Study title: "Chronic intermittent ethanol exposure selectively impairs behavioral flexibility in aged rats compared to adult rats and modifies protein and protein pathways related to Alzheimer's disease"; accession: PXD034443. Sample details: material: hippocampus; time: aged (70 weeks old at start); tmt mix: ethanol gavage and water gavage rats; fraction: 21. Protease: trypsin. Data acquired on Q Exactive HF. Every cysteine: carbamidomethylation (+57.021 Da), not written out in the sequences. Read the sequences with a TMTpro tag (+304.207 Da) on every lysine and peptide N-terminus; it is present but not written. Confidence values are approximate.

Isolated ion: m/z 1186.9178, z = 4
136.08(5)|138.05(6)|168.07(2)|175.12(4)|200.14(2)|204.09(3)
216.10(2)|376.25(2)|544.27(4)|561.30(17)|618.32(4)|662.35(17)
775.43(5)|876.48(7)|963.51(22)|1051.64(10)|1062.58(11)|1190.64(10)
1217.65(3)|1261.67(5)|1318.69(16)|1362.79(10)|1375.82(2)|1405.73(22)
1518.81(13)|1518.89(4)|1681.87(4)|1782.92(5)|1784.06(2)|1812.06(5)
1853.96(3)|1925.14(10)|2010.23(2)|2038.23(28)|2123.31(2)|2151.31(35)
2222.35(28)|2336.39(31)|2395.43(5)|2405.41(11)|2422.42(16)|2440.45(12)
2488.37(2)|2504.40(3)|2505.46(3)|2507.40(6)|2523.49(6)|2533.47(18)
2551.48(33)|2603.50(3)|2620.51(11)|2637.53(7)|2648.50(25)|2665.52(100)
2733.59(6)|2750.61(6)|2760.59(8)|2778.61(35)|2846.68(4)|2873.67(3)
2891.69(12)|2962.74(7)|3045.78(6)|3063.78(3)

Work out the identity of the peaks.
* 175.12 = y1 +R
* 561.30 = y5
* 662.35 = y6 +T
* 775.43 = y7 +I
* 876.48 = y8 +T
* 963.51 = y9 +S
* 1062.58 = y10 +V
* 1190.64 = y11 +Q
* 1261.67 = y12 +A
* 1318.69 = y13 +G
* 1405.73 = y14 +S
* 1518.81 = y15 +L
* 1681.87 = y16 +Y
* 1782.92 = y17 +T
* 1853.96 = y18 +A
* 376.25 = b1 +A
* 1051.64 = b4 +KNE
* 1362.79 = b7 +PVD
* 1518.89 = b8 +R
* 1812.06 = b11 +PPV
* 1925.14 = b12 +L
* 2038.23 = b13 +L
* 2151.31 = b14 +I
* 2222.35 = b15 +A
* 2336.39 = b16 +N
* 2551.48 = b18 +SQ
* 2665.52 = b19 +N
* 2778.61 = b20 +I
* 2891.69 = b21 +L
* 2962.74 = b22 +A
* 3063.78 = b23 +T
* 544.27 = y5-NH3
* 2405.41 = b17-H2O
* 2533.47 = b18-H2O
* 2648.50 = b19-NH3
* 2760.59 = b20-H2O
* 2873.67 = b21-H2O
* 3045.78 = b23-H2O
* 1784.06 = a11
* 2010.23 = a13
* 2123.31 = a14
* 2523.49 = a18
* 2637.53 = a19
* 2750.61 = a20
* 216.10 = internal SQ
* 136.08 = Imm-Y

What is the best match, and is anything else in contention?
AKNEPVDRPPVLLIANSQNILATYLSGAQVSTITPTSTR
Certainty: 0.99

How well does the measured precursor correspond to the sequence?
With a calculated m/z of 1186.9178, the error comes to 0.0 ppm.